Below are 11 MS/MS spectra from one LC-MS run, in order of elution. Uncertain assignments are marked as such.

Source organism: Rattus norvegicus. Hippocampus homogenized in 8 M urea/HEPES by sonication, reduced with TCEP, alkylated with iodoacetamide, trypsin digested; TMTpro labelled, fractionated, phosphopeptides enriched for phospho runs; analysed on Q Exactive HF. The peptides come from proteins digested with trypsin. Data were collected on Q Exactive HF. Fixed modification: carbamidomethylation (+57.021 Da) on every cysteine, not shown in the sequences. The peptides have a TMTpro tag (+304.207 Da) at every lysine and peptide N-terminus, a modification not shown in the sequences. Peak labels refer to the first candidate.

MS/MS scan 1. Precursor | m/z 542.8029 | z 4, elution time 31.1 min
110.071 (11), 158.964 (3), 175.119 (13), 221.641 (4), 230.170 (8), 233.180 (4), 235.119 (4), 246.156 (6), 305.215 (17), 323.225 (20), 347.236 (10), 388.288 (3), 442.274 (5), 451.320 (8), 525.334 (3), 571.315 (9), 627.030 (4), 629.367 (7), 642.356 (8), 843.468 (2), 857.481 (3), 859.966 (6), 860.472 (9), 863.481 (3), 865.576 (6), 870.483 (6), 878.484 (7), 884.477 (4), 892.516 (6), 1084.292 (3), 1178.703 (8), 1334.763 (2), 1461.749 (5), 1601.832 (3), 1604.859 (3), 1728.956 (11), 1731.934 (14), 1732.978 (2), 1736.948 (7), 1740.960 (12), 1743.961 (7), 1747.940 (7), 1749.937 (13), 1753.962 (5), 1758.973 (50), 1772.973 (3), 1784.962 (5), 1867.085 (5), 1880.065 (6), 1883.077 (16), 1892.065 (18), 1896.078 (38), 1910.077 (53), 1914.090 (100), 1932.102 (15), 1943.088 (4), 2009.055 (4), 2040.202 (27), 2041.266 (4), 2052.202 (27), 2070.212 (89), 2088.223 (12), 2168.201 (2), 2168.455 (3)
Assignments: y1 +R 175.119 | y3^3+ +KE 246.156 | b3 +AKG 865.576 | b5^2+ +PS 525.334 | b6 +E 1178.703 | y5-H3PO4 892.516 | b8-H3PO4 1334.763 | parent 2168.201 | tag ion 305.215
Hits: {"AKGPSES(+79.97)SKER": "low", "AKGPSESS(+79.97)KER": "low"}
The site of the modification is ambiguous.
Observed mass: 2167.182 Da

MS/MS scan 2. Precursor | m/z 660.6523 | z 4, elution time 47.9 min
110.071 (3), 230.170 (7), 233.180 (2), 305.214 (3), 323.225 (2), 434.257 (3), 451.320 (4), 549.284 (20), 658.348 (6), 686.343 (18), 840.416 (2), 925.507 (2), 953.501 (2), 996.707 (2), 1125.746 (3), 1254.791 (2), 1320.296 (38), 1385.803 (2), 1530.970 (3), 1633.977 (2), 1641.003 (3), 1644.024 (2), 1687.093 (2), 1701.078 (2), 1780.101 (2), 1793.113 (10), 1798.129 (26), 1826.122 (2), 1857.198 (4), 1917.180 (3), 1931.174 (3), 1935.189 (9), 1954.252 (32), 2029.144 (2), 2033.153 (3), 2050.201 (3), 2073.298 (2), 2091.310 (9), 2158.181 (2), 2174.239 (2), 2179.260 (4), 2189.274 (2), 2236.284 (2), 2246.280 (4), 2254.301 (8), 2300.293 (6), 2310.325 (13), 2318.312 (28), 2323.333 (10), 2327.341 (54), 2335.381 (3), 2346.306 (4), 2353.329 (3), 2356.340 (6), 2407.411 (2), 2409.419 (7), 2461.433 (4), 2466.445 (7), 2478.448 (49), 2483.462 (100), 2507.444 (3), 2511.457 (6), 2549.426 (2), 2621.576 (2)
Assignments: y1 +K 451.320 | y3 +LK 996.707 | y4 +E 1125.746 | y5 +E 1254.791 | y6 +K 1687.093 | y8 +GI 1857.198 | y9 +P 1954.252 | y10 +H 2091.310 | b1 +E 434.257 | b2 +D 549.284 | b3 +H 686.343 | b5 +PG 840.416 | b6 +I 953.501 | b7 +K 1385.803 | b11 2189.274 | y10-H2O 2073.298 | a3 658.348 | a6 925.507 | parent^2+ 1320.296 | imm. H 110.071 | tag ion 305.214
Hits: {"EDHPGIKEELKK": "very high"}
Mods: only the fixed ones
Formula: C94[13C]28H203N21[15N]8O33
Calculated mass: 2638.5800 Da
Observed mass: 2638.580 Da

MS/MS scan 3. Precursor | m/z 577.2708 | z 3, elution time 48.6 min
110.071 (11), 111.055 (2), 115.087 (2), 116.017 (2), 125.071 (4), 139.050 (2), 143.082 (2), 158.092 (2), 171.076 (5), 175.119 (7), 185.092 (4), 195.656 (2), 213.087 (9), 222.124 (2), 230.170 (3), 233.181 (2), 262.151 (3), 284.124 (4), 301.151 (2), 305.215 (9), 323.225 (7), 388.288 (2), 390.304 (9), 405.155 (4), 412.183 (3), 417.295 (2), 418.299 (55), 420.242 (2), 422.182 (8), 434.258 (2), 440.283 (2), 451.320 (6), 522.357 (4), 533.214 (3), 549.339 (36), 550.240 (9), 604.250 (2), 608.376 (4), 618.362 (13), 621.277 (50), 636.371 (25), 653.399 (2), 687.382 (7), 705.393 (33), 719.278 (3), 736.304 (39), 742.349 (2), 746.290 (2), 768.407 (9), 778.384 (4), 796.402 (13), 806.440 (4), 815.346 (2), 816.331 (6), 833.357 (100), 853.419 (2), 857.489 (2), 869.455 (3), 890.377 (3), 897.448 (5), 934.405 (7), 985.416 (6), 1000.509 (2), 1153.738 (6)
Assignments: y1 +R 175.119 | y2 +S 262.151 | y3 +C 422.182 | y4 +Q 550.240 | y5 +A 621.277 | y6 +D 736.304 | y7 +P 833.357 | y8 +T 934.405 | b1 +I 418.299 | b2 +M 549.339 | b3 +S 636.371 | b4 +C 796.402 | b5 +T 897.448 | y1-NH3 158.092 | y3-NH3 405.155 | y4-NH3 533.214 | y5-NH3 604.250 | y6-NH3 719.278 | y7-H2O 815.346 | y7-NH3 816.331 | b3-H2O 618.362 | b4-H2O 778.384 | a1 390.304 | a3 608.376 | a4 768.407 | a5 869.455 | int. PD-CO 185.092 | int. PD 213.087 | int. PDA 284.124 | int. PDAQ 412.183 | tag ion 305.215
Hits: {"IMSCTPDAQCSR": "very high"}
Mods: only the fixed ones
Formula: C62[13C]7H117N19[15N]2O24S3
Calculated mass: 1728.7918 Da
Observed mass: 1728.791 Da

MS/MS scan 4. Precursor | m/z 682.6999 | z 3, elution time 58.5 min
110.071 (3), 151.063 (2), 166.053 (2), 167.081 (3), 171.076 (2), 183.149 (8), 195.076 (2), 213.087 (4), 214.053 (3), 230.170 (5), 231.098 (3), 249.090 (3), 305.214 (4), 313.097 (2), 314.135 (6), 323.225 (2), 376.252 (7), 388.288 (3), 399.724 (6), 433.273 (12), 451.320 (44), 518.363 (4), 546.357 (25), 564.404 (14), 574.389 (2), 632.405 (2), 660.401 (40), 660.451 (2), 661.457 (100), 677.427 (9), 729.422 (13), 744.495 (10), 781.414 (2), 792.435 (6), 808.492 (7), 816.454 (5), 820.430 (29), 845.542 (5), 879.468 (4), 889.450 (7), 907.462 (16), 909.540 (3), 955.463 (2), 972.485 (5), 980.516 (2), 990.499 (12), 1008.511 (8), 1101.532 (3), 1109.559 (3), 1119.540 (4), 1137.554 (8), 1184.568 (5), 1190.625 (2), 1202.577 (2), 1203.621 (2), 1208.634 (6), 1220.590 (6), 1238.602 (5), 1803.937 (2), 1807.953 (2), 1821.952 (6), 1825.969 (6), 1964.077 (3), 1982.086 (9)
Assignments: y1 +K 451.320 | y2 +I 564.404 | y3 +P 661.457 | y4 +M(+15.99) 808.492 | y5 +T 909.540 | b1 +A 376.252 | b2 +G 433.273 | b3 +L 546.357 | b4 +N 660.401 | b5 +C 820.430 | b6 +S 907.462 | b7 +T 1008.511 | b8 +E 1137.554 | b9 +T 1238.602 | y4-CH4SO 744.495 | y5-CH4SO 845.542 | b6-H2O 889.450 | b7-H2O 990.499 | b8-H2O 1119.540 | b9-H2O 1220.590 | a3 518.363 | a4 632.405 | a5 792.435 | a6 879.468 | a7 980.516 | a8 1109.559 | int. TE-H2O 213.087 | int. TE 231.098 | int. TM(+15.99) 249.090 | tag ion 305.214
Hits: {"AGLNCSTETM(+15.99)PIK": "very high"}
Mods: oxidation on M10
Formula: C74[13C]14H150N18[15N]4O28S2
Calculated mass: 2045.0782 Da
Observed mass: 2045.078 Da

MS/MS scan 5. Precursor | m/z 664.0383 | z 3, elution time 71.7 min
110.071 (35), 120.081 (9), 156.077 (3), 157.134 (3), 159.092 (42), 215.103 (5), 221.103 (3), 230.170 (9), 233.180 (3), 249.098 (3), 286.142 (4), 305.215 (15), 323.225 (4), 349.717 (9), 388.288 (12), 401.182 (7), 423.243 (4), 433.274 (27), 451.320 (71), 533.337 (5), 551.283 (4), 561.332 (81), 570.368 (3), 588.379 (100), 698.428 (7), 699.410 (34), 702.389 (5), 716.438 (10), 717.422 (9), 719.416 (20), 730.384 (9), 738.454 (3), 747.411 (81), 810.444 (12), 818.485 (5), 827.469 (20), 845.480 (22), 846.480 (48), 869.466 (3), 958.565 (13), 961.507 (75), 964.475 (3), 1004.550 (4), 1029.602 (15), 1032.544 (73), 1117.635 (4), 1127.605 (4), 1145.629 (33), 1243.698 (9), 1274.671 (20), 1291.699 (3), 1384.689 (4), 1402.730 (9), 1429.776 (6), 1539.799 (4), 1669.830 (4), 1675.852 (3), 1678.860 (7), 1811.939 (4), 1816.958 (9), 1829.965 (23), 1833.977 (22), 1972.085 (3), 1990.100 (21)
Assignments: y1 +K 451.320 | y2 +H 588.379 | y3 +Q 716.438 | y4 +E 845.480 | y4^2+ 423.243 | y5 +I 958.565 | y6 +A 1029.602 | y8 +VD 1243.698 | y9 +W 1429.776 | b1 +Q 433.274 | b2 +Q 561.332 | b3 +W 747.411 | b4 +V 846.480 | b5 +D 961.507 | b6 +A 1032.544 | b7 +I 1145.629 | b8 +E 1274.671 | b9 +Q 1402.730 | b10 +H 1539.799 | y2-H2O 570.368 | y3-H2O 698.428 | y3-NH3 699.410 | y4-H2O 827.469 | b3-NH3 730.384 | a2 533.337 | a3 719.416 | a4 818.485 | a6 1004.550 | a7 1117.635 | parent 1990.100 | int. VD 215.103 | int. VDA 286.142 | int. WVD 401.182 | imm. H 110.071 | imm. W 159.092 | tag ion 305.215
Hits: {"QQWVDAIEQHK": "very high"}
Mods: only the fixed ones
Formula: C77[13C]14H142N20[15N]4O25
Calculated mass: 1989.0929 Da
Observed mass: 1989.093 Da

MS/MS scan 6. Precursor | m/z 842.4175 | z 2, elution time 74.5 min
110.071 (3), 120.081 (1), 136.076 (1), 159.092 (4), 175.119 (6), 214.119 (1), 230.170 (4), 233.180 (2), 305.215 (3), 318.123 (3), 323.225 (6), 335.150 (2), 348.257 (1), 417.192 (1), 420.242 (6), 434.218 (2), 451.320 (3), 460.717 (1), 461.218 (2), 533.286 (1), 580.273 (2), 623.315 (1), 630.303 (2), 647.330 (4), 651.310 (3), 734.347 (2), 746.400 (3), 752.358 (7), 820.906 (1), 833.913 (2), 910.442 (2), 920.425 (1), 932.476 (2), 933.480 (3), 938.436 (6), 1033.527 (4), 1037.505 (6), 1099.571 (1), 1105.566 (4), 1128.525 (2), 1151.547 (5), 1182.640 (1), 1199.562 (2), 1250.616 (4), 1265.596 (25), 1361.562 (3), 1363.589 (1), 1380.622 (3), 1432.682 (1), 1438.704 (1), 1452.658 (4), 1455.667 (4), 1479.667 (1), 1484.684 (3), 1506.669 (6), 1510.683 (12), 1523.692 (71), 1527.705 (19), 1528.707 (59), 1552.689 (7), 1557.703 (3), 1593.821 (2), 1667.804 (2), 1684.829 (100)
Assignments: y1 +R 175.119 | y2 +C 335.150 | y3 +V 434.218 | y4 +V 533.286 | y5 +N 647.330 | y6 +V 746.400 | y7 +W 932.476 | y8 +T 1033.527 | b1 +D 420.242 | b2 +C 580.273 | b3 +A 651.310 | b4 +T 752.358 | b5 +W 938.436 | b6 +V 1037.505 | b7 +N 1151.547 | b8 +V 1250.616 | y2-NH3 318.123 | y3-NH3 417.192 | y5-NH3 630.303 | b4-H2O 734.347 | b5-H2O 920.425 | a3 623.315 | a5 910.442 | imm. W 159.092 | tag ion 305.215
Hits: {"DCATWVNVVCR": "very high"}
Mods: only the fixed ones
Formula: C65[13C]7H115N19[15N]2O21S2
Calculated mass: 1682.8193 Da
Observed mass: 1682.820 Da

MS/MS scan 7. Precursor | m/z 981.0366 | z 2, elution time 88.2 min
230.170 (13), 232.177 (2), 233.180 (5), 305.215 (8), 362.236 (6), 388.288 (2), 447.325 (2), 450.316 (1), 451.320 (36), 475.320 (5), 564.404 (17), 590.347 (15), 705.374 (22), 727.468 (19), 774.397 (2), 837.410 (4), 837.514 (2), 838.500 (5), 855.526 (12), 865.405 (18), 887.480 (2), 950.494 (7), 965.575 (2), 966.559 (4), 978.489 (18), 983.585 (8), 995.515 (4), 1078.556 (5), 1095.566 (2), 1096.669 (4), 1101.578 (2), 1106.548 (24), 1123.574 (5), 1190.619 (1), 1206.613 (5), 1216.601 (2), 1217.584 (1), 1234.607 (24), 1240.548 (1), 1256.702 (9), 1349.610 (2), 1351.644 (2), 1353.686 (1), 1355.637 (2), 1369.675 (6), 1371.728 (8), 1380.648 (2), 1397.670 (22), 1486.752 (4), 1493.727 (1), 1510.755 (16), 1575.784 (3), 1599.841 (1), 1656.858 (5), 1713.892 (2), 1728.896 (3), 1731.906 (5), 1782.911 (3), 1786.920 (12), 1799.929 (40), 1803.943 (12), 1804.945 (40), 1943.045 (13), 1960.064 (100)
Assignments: y1 +K 451.320 | y2 +I 564.404 | y3 +Y 727.468 | y4 +Q 855.526 | y5 +Q 983.585 | y6 +L 1096.669 | y7 +C 1256.702 | y8 +D 1371.728 | y9 +D 1486.752 | y10 +L 1599.841 | b1 +G 362.236 | b2 +L 475.320 | b3 +D 590.347 | b4 +D 705.374 | b5 +C 865.405 | b6 +L 978.489 | b7 +Q 1106.548 | b8 +Q 1234.607 | b9 +Y 1397.670 | b10 +I 1510.755 | y4-H2O 837.514 | y4-NH3 838.500 | y5-NH3 966.559 | b8-H2O 1216.601 | b8-NH3 1217.584 | b9-NH3 1380.648 | b10-NH3 1493.727 | a2 447.325 | a5 837.410 | a6 950.494 | a7 1078.556 | a8 1206.613 | a9 1369.675 | tag ion 305.215
Hits: {"GLDDCLQQYIK": "very high"}
Mods: only the fixed ones
Formula: C74[13C]14H143N17[15N]4O26S
Calculated mass: 1960.0585 Da
Observed mass: 1960.059 Da

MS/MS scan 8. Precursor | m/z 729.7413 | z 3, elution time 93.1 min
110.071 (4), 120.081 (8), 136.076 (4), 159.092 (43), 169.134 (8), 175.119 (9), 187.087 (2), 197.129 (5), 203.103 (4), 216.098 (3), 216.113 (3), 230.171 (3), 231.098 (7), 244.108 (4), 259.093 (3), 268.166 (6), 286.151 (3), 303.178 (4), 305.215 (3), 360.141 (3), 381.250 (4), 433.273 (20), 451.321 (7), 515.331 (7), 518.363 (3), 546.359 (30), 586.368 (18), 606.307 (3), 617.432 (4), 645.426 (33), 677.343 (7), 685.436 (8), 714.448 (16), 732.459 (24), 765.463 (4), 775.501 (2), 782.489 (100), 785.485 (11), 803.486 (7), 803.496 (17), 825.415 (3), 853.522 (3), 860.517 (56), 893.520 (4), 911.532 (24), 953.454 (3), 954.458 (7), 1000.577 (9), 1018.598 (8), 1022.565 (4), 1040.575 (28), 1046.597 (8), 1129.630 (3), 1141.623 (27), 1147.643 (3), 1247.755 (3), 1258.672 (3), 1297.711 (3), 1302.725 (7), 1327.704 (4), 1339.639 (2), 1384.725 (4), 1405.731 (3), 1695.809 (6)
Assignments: y1 +R 175.119 | y2 +Q 303.178 | y4 +LV 515.331 | y5 +A 586.368 | y6 +V 685.436 | y7 +P 782.489 | y8 +E 911.532 | y9 +E 1040.575 | y10 +T 1141.623 | y11 +W 1327.704 | y12 +G 1384.725 | b1 +Q 433.273 | b2 +L 546.359 | b3 +V 645.426 | b4 +S 732.459 | b5 +A 803.496 | b6 +G 860.517 | b7 +W 1046.597 | b8 +T 1147.643 | b10 +EE 1405.731 | y2-NH3 286.151 | y7-NH3 765.463 | y8-H2O 893.520 | y9-H2O 1022.565 | b4-H2O 714.448 | b5-H2O 785.485 | b8-H2O 1129.630 | b9-H2O 1258.672 | a2 518.363 | a3 617.432 | a5 775.501 | a7 1018.598 | int. PV-CO 169.134 | int. PV 197.129 | int. TE-CO 203.103 | int. SAG 216.098 | int. GW-CO 216.113 | int. TE 231.098 | int. GW 244.108 | int. EE 259.093 | int. PVA 268.166 | int. TEE 360.141 | int. PVAL 381.250 | imm. W 159.092 | tag ion 305.215
Hits: {"QLVSAGWTEEPVALVQR": "very high"}
Mods: only the fixed ones
Formula: C92[13C]7H160N24[15N]2O29
Calculated mass: 2186.2020 Da
Observed mass: 2186.202 Da

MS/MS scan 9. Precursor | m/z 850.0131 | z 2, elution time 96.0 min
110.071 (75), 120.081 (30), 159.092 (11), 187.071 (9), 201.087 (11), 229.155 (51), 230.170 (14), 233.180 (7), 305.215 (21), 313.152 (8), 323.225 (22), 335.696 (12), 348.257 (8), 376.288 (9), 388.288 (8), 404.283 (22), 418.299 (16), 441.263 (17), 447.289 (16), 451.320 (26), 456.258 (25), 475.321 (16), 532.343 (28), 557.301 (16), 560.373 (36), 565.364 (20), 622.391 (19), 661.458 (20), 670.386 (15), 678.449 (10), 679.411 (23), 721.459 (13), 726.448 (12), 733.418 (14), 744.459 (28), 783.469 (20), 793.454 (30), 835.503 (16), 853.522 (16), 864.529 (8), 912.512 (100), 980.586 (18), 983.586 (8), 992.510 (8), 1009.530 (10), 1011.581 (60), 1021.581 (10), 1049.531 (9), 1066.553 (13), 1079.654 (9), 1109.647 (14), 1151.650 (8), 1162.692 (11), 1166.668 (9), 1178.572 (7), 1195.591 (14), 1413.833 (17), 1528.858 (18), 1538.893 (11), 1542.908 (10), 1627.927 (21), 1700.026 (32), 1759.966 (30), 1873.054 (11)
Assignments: y1 +K 451.320 | y2 +N 565.364 | y3 +I 678.449 | y4 +W 864.529 | b1 +V 404.283 | b2 +A 475.321 | b3 +F 622.391 | b4 +V 721.459 | b5 +N 835.503 | b6 +W 1021.581 | a1 376.288 | imm. F 120.081 | imm. W 159.092 | tag ion 305.215
Hits: {"VAFVNWINK": "very high"}
Mods: only the fixed ones
Formula: C69[13C]14H129N15[15N]4O18
Calculated mass: 1698.0114 Da
Observed mass: 1698.012 Da

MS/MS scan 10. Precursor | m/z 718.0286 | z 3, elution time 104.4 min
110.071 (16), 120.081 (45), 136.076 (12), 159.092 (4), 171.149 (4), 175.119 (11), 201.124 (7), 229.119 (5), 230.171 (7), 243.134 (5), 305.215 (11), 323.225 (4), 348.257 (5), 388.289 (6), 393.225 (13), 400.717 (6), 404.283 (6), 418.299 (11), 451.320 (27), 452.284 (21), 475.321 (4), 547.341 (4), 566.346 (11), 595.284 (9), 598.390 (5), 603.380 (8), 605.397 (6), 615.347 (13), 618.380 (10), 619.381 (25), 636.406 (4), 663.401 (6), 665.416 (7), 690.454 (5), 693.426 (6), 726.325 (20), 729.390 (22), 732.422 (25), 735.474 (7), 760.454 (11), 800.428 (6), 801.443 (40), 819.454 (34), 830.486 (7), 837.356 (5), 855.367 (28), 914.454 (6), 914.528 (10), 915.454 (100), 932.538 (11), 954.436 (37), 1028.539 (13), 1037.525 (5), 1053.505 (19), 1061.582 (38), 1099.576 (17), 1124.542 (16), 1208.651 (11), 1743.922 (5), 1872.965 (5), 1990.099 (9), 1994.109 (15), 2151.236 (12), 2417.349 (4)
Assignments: y1 +R 175.119 | y3 +AF 393.225 | y5 +SD 595.284 | y6 +M 726.325 | y7 +E 855.367 | y8 +V 954.436 | y9 +V 1053.505 | y10 +A 1124.542 | b1 +F 452.284 | b2 +Y 615.347 | b3 +N 729.390 | b4 +A 800.428 | b5 +D 915.454 | b6 +I 1028.539 | b7 +A 1099.576 | y7-H2O 837.356 | int. DI-CO 201.124 | int. DI 229.119 | imm. F 120.081 | imm. Y 136.076 | tag ion 305.215
Hits: {"FYNADIAVVEMSDAFR": "very high"}
Mods: only the fixed ones
Formula: C91[13C]7H147N21[15N]2O29S
Calculated mass: 2151.0631 Da
Observed mass: 2151.064 Da

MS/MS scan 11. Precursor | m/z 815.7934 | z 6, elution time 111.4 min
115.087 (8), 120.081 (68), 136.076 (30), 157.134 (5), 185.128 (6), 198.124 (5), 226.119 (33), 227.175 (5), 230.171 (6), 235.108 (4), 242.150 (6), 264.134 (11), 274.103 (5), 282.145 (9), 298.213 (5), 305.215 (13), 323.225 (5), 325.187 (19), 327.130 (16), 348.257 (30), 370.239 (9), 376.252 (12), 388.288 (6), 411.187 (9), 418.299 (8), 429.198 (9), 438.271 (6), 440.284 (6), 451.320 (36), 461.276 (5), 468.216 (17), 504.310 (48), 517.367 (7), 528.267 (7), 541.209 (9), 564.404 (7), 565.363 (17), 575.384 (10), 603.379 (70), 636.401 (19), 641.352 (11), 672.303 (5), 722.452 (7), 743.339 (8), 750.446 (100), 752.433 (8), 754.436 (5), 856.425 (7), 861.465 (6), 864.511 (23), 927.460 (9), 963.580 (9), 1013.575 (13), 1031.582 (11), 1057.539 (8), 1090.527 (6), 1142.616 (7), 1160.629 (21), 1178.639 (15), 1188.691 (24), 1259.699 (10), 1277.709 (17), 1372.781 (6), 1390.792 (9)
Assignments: y1 +K 451.320 | y2 +N 565.363 | y3 +A 636.401 | y5 +LD 864.511 | y6 +V 963.580 | y8 +PQ 1188.691 | b1 +A 376.252 | b2 +Q 504.310 | b3 +V 603.379 | b4 +F 750.446 | b8 1178.639 | b9 +V 1277.709 | b10 +L 1390.792 | b7-H2O 1031.582 | b8-H2O 1160.629 | b9-H2O 1259.699 | b10-H2O 1372.781 | a1 348.257 | a3 575.384 | a4 722.452 | int. LA-CO 157.134 | int. LA 185.128 | int. PQ-CO 198.124 | int. PQ 226.119 | int. LL 227.175 | int. AY 235.108 | int. LQ 242.150 | int. ASD 274.103 | int. LAL 298.213 | int. LPN 325.187 | int. PND 327.130 | int. PTTE 429.198 | int. LPQV 438.271 | int. LAYL 461.276 | int. PTTEV 528.267 | int. PTTEVL 641.352 | int. PNDMTL 672.303 | imm. F 120.081 | imm. Y 136.076 | tag ion 305.215
Hits: {"AQVFPTTEVLLQLASDALPNDMTLALAYLLALPQVLDANK": "high"}
Mods: only the fixed ones
Formula: C211[13C]14H368N48[15N]4O65S
Calculated mass: 4888.7161 Da
Observed mass: 4888.717 Da